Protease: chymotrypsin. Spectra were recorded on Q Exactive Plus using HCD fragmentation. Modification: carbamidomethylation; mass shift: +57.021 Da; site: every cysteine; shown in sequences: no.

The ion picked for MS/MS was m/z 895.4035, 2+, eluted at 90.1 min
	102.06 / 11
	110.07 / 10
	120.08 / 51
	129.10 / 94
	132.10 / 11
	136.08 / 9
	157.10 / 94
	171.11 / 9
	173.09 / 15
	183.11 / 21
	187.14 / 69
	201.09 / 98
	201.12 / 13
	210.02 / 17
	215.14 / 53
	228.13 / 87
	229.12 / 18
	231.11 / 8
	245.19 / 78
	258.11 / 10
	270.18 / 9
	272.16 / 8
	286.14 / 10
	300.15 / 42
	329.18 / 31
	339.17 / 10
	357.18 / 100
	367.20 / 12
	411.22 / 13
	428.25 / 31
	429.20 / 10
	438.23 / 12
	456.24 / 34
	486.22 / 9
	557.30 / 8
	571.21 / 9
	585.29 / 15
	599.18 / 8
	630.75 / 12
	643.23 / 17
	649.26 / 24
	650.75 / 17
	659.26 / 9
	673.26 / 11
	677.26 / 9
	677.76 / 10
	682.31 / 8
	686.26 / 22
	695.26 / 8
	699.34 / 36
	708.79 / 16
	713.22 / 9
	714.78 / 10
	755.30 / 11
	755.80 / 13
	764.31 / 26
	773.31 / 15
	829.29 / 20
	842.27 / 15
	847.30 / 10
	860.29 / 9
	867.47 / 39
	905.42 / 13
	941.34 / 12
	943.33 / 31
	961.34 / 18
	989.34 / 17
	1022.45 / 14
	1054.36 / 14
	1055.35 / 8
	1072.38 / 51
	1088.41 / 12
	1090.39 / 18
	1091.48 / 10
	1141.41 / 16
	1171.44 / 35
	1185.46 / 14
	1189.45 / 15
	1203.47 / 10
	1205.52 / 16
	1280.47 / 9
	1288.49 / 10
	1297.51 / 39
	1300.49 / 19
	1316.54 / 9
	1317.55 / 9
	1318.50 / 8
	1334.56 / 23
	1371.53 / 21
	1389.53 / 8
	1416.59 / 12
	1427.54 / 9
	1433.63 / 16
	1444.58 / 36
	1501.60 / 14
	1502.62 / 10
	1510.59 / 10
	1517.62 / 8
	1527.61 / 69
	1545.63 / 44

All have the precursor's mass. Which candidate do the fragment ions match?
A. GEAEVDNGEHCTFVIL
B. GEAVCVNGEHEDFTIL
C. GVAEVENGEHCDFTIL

Choice C, GVAEVENGEHCDFTIL.

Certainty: almost certain
Assignments: 132.10 y1; 245.19 y2; 905.42 y7; 1091.48 y9; 1205.52 y10; 1334.56 y11; 1433.63 y12; 157.10 b2; 228.13 b3; 357.18 b4; 456.24 b5; 585.29 b6; 1022.45 b10; 1297.51 b12; 649.26 b12++; 1444.58 b13; 1545.63 b14; 773.31 b14++; 1317.55 y11-NH3; 339.17 b4-H2O; 438.23 b5-H2O; 1280.47 b12-NH3; 1427.54 b13-NH3; 1527.61 b14-H2O; 764.31 b14-H2O++; 129.10 a2; 329.18 a4; 428.25 a5; 557.30 a6; 1416.59 a13; 1517.62 a14; 171.11 internal-VA; 173.09 internal-AE-CO; 187.14 internal-TI-CO; 201.09 internal-AE; 201.12 internal-EV-CO; 215.14 internal-TI; 229.12 internal-EV; 300.15 internal-VAE; 429.20 internal-AEVE; 102.06 Imm-E; 110.07 Imm-H; 120.08 Imm-F